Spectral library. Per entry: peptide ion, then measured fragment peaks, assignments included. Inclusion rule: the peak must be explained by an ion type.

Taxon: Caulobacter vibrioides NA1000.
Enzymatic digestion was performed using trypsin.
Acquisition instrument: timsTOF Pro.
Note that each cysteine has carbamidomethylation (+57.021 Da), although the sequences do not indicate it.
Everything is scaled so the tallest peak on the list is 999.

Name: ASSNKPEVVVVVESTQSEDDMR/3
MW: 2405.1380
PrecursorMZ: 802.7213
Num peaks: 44
298.2119 26 int VVV
306.1588 151 y2
317.1443 16 int STQ
328.1856 19 int EVV
421.1881 39 y3
425.2404 20 int PEVV
427.2537 23 int EVVV
448.2284 28 b9-NH3++
454.2659 18 int KPEV
471.2239 28 b5-NH3
488.2461 54 b5
524.3094 24 int PEVVV
525.7073 18 y9-H2O++
534.7177 15 y9++
536.2141 112 y4
547.2983 28 b11-NH3++
605.3452 122 b12++
623.3765 37 int PEVVVV
665.2530 197 y5
714.3444 43 b7
752.2863 453 y6
754.9033 33 b15-H2O++
785.4203 13 a8
797.0499 17 precursor-NH3+++
813.4115 318 b8
871.4542 13 b17++
880.3493 26 y7
884.4825 59 a9
912.4786 706 b9
981.3947 201 y8
983.5531 69 a10
1011.5455 999 b10
1050.4221 17 y9-H2O
1068.4265 332 y9
1110.6147 754 b11
1179.4648 40 y10-H2O
1197.4690 219 y10
1209.6859 37 b12
1278.5271 15 y11-H2O
1296.5404 180 y11
1338.7300 64 b13
1395.6074 34 y12
1407.7412 63 b14-H2O
1741.9005 34 b17
Assignment confidence: 0.99

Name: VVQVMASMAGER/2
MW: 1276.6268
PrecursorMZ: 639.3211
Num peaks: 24
200.1409 37 int VQ-CO
228.1331 87 int VQ
299.2096 41 a3
309.1911 18 b3-H2O
327.2031 637 b3
361.1849 251 y3
398.2787 17 a4
414.2051 24 y4-H2O
418.1788 49 y8-NH3++
421.1601 20 int MASM
426.2702 99 b4
432.2196 186 y4
546.2291 34 y5-NH3
557.3215 22 b5
563.2640 103 y5
589.7862 44 y11++
650.2927 671 y6
721.3317 833 y7
834.3603 24 y8-H2O
852.3682 999 y8
933.4340 36 y9-H2O
951.4365 639 y9
1061.4827 511 y10-H2O
1079.5007 494 y10
Assignment confidence: 0.99

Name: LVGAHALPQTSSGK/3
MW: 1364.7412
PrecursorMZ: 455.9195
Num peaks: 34
266.1228 187 int GAH
291.1654 95 y3
322.1874 70 int HAL
327.1673 22 int PQT
337.1628 391 int GAHA
360.1868 39 y4-H2O
365.1938 111 int VGAH
378.1983 141 y4
380.2306 17 b8++
436.2300 193 y9-NH3++
440.2521 46 int LPQT
450.2453 218 precursor-NH3+++
450.2831 80 a5
478.2827 24 b5
479.2465 321 y5
501.2322 25 int PQTSS
504.7609 17 y10-NH3++
521.3214 158 a6
531.3001 45 b6-H2O
540.2756 20 y11-NH3++
549.3128 327 b6
558.2542 50 int PQTSSG
577.3013 118 y12++
577.8027 125 y12++ isotope
607.3051 191 y6
626.8425 87 y13++
634.4006 18 a7
662.3952 170 b7
686.3442 128 y7-H2O
687.3260 47 y7-NH3
704.3565 999 y7
817.4412 261 y8
888.4817 130 y9
1025.5375 202 y10
Assignment confidence: 0.99

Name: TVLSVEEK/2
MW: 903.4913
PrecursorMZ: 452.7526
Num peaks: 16
241.0822 37 int EE-H2O
258.1404 57 y2-H2O
259.0929 174 int EE
276.1522 215 y2
300.1910 33 int VLS
358.1637 33 int VEE
387.1858 174 y3-H2O
405.2003 83 y3
445.1950 43 int SVEE
486.2565 51 y4-H2O
504.2663 47 y4
573.2855 72 y5-H2O
591.2996 907 y5
686.3734 58 y6-H2O
704.3819 999 y6
803.4556 43 y7
Assignment confidence: 0.99

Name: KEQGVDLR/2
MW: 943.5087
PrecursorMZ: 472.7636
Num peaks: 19
240.1331 55 b2-H2O
271.1752 42 y2-NH3
288.2013 436 y2
368.1967 40 b3-H2O
369.1722 52 b3-NH3
386.2022 40 b3
400.1812 44 int QGVD
403.2277 99 y3
485.2740 53 y4-NH3
502.2975 105 y4
525.2639 26 b5-NH3
559.3207 512 y5
629.3280 45 a6
657.3176 248 b6
670.3452 138 y6-NH3
687.3779 510 y6
798.4095 145 y7-H2O
816.4184 986 y7
944.5197 999 precursor
Assignment confidence: 0.99